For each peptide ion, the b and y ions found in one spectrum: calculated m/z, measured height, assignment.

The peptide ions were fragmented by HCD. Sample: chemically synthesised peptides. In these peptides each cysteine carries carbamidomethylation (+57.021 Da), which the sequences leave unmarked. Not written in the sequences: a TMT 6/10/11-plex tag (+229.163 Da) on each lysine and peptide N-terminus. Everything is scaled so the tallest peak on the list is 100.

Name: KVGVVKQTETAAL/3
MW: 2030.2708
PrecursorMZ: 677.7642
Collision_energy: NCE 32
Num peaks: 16
132.10 58 y1+
203.14 100 y2+
294.22 25 b1++
343.75 33 b2++
372.26 33 b3++
421.80 67 b4++
471.33 58 b5++
649.96 58 b6++
713.99 42 b7++
764.51 25 b8++
829.03 92 b9++
879.56 83 b10++
915.08 83 b11++
941.65 8 b5+
950.60 50 b12++
1090.63 17 y8+

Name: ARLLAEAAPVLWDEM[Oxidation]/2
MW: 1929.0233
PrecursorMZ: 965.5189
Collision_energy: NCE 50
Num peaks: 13
166.05 100 y1+
295.10 3 y2+
301.21 54 b1+
457.31 49 b2+
477.80 66 b7++
513.32 31 b8++
561.85 9 b9++
570.39 10 b3+
683.48 16 b4+
754.51 21 b5+
883.56 67 b6+
954.59 31 b7+
1025.63 16 b8+

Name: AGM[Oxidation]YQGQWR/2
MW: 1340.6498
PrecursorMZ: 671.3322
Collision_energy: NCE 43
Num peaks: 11
175.12 100 y1+
301.21 47 b1+
358.23 72 b2+
361.20 20 y2+
489.26 4 y3+
505.26 17 b3+
546.28 14 y4+
668.33 3 b4+
674.34 9 y5+
796.39 1 b5+
837.40 19 y6+

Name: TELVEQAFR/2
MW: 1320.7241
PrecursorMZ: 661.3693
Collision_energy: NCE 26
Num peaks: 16
175.12 76 y1+
322.19 12 y2+
331.22 34 b1+
393.22 6 y3+
460.26 62 b2+
521.28 84 y4+
573.34 37 b3+
650.33 28 y5+
672.41 59 b4+
749.39 27 y6+
801.46 100 b5+
862.48 57 y7+
929.51 48 b6+
991.52 46 y8+
1000.55 70 b7+
1147.62 54 b8+

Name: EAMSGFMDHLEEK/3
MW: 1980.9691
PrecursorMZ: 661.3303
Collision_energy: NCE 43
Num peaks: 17
359.21 44 b1+
376.28 55 y1+
430.25 51 b2+
442.76 9 y5++
505.32 49 y2+
561.29 42 b3+
618.27 14 b9++
634.36 100 y3+
648.32 30 b4+
705.34 86 b5+
747.45 65 y4+
852.41 57 b6+
884.50 9 y5+
983.45 14 b7+
999.53 4 y6+
1098.48 76 b8+
1130.57 3 y7+

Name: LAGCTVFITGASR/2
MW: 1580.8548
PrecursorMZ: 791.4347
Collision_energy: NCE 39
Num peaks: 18
175.12 75 y1+
262.15 10 y2+
343.25 100 b1+
390.21 25 y4+
414.29 35 b2+
471.31 14 b3+
491.26 22 y5+
604.34 28 y6+
631.34 59 b4+
732.39 53 b5+
751.41 29 y7+
831.46 63 b6+
850.48 18 y8+
951.53 24 y9+
978.53 54 b7+
1168.58 29 y11+
1239.61 48 y12+
1407.75 15 b12+

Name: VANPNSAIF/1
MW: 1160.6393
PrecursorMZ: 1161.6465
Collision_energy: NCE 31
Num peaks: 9
329.24 34 b1+
400.28 41 b2+
514.32 100 b3+
611.37 11 b4+
648.34 9 y6+
725.41 21 b5+
812.45 29 b6+
883.48 44 b7+
996.57 23 b8+

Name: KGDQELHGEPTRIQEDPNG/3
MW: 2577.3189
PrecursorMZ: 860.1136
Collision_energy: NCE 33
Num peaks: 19
190.08 8 y2+
287.14 72 y3+
380.24 88 b3++
402.16 8 y4+
508.79 88 b5++
565.33 80 b6++
587.43 8 b1+
633.86 68 b7++
662.37 20 b8++
725.34 28 y13++
726.90 100 b9++
904.00 16 b12++
1016.58 32 b5+
1126.55 44 y10+
1129.66 28 b6+
1146.60 80 b16++
1312.61 44 y12+
1449.67 16 y13+
1562.76 8 y14+

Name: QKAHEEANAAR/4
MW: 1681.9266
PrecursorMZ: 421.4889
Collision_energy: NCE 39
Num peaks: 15
175.12 35 y1+
246.16 6 y2+
308.53 17 b4+++
317.19 13 y3+
351.55 22 b5+++
358.25 33 b2++
393.77 100 b3++
394.56 13 b6+++
431.24 21 y4+
462.29 58 b4++
502.27 29 y5+
526.82 10 b5++
591.34 9 b6++
631.32 22 y6+
760.36 10 y7+

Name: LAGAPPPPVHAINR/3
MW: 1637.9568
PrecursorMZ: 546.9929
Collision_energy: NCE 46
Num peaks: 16
175.12 12 y1+
289.16 2 y2+
305.67 4 y5++
343.25 11 b1+
402.25 3 y3+
403.74 1 y7++
414.29 10 b2+
452.26 2 y8++
471.31 52 b3+
473.28 6 y4+
542.35 100 b4+
610.34 7 y5+
709.41 3 y6+
806.46 12 y7+
903.52 10 y8+
1000.57 3 y9+

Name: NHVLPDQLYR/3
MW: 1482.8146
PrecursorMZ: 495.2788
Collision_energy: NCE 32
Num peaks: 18
175.12 5 y1+
241.14 20 b2++
290.67 20 b3++
338.18 2 y2+
344.21 9 b1+
347.22 3 b4++
396.21 13 y6++
451.27 4 y3+
452.75 1 y7++
481.27 100 b2+
579.32 28 y4+
580.34 32 b3+
693.42 10 b4+
694.35 17 y5+
791.40 94 y6+
904.49 15 y7+
905.50 6 b6+
1003.56 1 y8+

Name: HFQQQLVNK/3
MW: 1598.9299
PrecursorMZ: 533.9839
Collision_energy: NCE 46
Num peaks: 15
184.12 4 b1++
257.65 3 b2++
321.68 29 b3++
367.23 100 b1+
376.28 26 y1+
385.71 17 b4++
449.74 2 b5++
490.32 51 y2+
514.30 47 b2+
589.39 28 y3+
642.36 35 b3+
702.47 8 y4+
770.41 13 b4+
830.53 1 y5+
898.47 3 b5+

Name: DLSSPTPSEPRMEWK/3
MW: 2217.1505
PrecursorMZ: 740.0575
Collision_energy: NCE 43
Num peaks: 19
345.20 100 b1+
346.20 10 y3++
376.28 45 y1+
458.28 28 b2+
538.30 43 y6++
545.31 36 b3+
562.36 27 y2+
632.35 43 b4+
691.40 9 y3+
694.86 5 y9++
729.40 3 b5+
822.44 13 y4+
830.45 14 b6+
837.43 3 y12++
937.49 3 y14++
1014.53 2 b8+
1075.59 5 y6+
1143.57 3 b9+
1388.72 2 y9+